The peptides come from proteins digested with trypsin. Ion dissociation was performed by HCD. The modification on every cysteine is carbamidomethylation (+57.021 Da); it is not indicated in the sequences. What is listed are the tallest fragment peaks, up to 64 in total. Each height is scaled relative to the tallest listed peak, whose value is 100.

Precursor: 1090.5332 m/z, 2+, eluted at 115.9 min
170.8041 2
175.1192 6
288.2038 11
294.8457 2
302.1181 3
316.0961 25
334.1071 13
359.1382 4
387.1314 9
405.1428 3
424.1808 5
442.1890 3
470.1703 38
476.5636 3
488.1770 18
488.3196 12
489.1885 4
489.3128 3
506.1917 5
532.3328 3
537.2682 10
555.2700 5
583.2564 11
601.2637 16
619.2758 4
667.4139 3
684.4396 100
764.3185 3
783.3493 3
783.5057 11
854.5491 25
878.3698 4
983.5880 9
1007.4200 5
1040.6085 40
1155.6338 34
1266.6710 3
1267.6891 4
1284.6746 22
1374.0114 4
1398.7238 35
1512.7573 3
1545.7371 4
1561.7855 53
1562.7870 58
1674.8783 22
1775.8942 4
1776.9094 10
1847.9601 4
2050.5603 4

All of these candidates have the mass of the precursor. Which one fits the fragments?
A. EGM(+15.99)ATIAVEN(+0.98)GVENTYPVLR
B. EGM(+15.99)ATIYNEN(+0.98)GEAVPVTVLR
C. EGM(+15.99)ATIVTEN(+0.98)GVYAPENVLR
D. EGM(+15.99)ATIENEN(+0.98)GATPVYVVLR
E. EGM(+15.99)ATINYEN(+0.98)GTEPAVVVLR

The peptide is EGM(+15.99)ATIYNEN(+0.98)GEAVPVTVLR (B). In terms of matched b and y ions, the counts are 9 for A, 17 for B, 9 for C, 9 for D and 13 for E.

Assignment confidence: confident, 99%
Assignments: 175.1192 -> y1, 288.2038 -> y2, 316.0961 -> b3-H2O, 334.1071 -> b3, 387.1314 -> b4-H2O, 405.1428 -> b4, 488.1770 -> b5-H2O, 488.3196 -> y4, 506.1917 -> b5, 601.2637 -> b6-H2O, 619.2758 -> b6, 667.4139 -> y6-NH3, 684.4396 -> y6, 783.5057 -> y7, 854.5491 -> y8, 878.3698 -> b8-H2O, 983.5880 -> y9, 1007.4200 -> b9-H2O, 1040.6085 -> y10, 1155.6338 -> y11, 1266.6710 -> y12-H2O, 1284.6746 -> y12, 1398.7238 -> y13, 1561.7855 -> y14, 1562.7870 -> y14 M+1, 1674.8783 -> y15